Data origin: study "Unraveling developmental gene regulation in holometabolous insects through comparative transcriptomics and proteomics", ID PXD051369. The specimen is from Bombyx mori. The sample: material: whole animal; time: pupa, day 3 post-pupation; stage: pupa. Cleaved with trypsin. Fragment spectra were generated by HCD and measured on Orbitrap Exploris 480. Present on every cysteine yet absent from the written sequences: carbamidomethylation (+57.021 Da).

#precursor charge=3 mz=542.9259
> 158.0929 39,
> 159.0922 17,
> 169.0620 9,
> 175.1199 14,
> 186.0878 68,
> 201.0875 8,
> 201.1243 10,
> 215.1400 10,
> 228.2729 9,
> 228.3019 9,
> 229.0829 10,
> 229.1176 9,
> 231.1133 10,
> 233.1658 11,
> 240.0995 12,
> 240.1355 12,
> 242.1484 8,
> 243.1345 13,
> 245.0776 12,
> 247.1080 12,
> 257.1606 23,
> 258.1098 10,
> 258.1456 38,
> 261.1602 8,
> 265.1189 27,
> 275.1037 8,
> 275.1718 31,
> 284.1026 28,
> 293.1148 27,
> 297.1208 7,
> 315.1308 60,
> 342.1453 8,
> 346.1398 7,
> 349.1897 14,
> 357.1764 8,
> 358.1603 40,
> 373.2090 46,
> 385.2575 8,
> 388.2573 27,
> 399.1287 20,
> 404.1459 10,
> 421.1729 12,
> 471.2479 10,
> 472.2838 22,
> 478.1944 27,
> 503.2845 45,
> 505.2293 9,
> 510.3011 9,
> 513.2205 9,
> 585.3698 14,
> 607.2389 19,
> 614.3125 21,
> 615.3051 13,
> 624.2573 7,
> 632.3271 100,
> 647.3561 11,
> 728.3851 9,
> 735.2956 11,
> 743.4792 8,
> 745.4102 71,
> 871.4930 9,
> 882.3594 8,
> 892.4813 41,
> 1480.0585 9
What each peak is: 632.3271 (y5), 745.4102 (y6), 186.0878 (b2), 315.1308 (b3), 373.2090 (y6²⁺), 503.2845 (y4), 892.4813 (y7), 358.1603 (internal LED), 158.0929 (a2), 258.1456 (y2-NH3), 275.1718 (y2), 265.1189 (internal EY-CO), 293.1148 (internal EY), 478.1944 (b4), 388.2573 (y3), 257.1606 (y2-H2O), 614.3125 (y5-H2O), 607.2389 (b5), 615.3051 (y5-NH3), 243.1345 (internal LE), 421.1729 (internal YEQ), 240.0995 (internal EQ-H2O), 245.0776 (internal ED), 735.2956 (b6), 233.1658 (internal FL-CO), 201.1243 (internal DL-CO), 258.1098 (internal EQ), 215.1400 (internal LE-CO), 471.2479 (internal LEDL), 169.0620 (b2-NH3), 728.3851 (y6-NH3), 229.1176 (internal DL), 505.2293 (internal FLED), 882.3594 (b7), 357.1764 (internal DLQ), 201.0875 (internal AE), 275.1037 (internal EY-H2O), 261.1602 (internal FL), 242.1484 (internal LQ), 297.1208 (b3-H2O)
Candidates, best first:
* NAEYEQFLEDLQK (99%)
Formula: C72H107N17O26
Calculated monoisotopic mass: 1625.7573 Da
Precursor mass error: -0.9 ppm
Source protein: Actin-depolymerizing factor 1 (100101180, Q1HPP5)
Position in protein: 46-58
Taxon: Bombyx mori
Neutral mass: 1625.756 Da